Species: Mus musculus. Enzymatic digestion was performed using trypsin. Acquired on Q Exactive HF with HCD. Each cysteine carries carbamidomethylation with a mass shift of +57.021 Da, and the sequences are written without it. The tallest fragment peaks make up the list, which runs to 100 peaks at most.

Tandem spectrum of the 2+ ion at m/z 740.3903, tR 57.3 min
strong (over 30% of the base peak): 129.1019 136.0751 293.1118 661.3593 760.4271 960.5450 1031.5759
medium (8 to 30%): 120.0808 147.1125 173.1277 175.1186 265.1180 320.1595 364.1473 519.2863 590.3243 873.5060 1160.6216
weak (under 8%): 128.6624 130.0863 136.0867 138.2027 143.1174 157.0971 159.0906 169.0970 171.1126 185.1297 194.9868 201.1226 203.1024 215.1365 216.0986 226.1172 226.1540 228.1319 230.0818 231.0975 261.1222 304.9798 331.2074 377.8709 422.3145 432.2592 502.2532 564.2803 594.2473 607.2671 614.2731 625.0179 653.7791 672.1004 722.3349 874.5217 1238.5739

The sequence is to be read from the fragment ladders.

At charge 2+, a precursor m/z of 740.3903 gives a neutral mass of 1478.766 Da.

y ions, from the C-terminus, starting at water plus a proton (19.018):
y1 175.1186: +156.1008 = R
y(n) 331.2074: +156.0888 = possibly R, or G + V (order not shown)
y(n) 432.2592: +101.0518 = T
y(n) 519.2863: +87.0271 = S
y(n) 590.3243: +71.0380 = A
y(n) 661.3593: +71.0350 = A
y(n) 760.4271: +99.0678 = V
y(n) 873.5060: +113.0789 = L/I
y(n) 960.5450: +87.0390 = S
y(n) 1031.5759: +71.0309 = A
y(n) 1160.6216: +129.0457 = E
Last y ion to MH+: 319.15 = possibly R + Y (order not shown)

b ladder, starting at 1.007 for a proton, read from the N-terminus:
b(n) 157.0971: +156.0898 = possibly R, or G + V (order not shown)
b(n) 320.1595: +163.0624 = Y
b(n) 607.2671: +287.1076 = possibly T + W (order not shown)

These steps get as far as {156.0898}YEASLVAAST{156.0888}R, leaving the gaps open. I and L are not distinguished.

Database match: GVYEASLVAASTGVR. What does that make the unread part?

156.0898 = GV (calculated 156.090)
156.0888 = GV (calculated 156.090)
Calculated mass 1478.773 Da; observed 1478.766 Da.

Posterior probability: 99%
Fragment matches: {"y1 +R": 175.1186, "y3 +GV": 331.2074, "y4 +T": 432.2592, "y5 +S": 519.2863, "y6 +A": 590.3243, "y7 +A": 661.3593, "y8 +V": 760.4271, "y9 +L": 873.5060, "y10 +S": 960.5450, "y11 +A": 1031.5759, "y12 +E": 1160.6216, "b2 +GV": 157.0971, "b3 +Y": 320.1595, "b6 +EAS": 607.2671, "y5-NH3": 502.2532, "a2": 129.1019, "int. VA-CO": 143.1174, "int. VA": 171.1126, "int. SL-CO": 173.1277, "int. SL": 201.1226, "int. YE-CO": 265.1180, "int. YE": 293.1118, "int. YEA": 364.1473, "Imm-Y": 136.0751}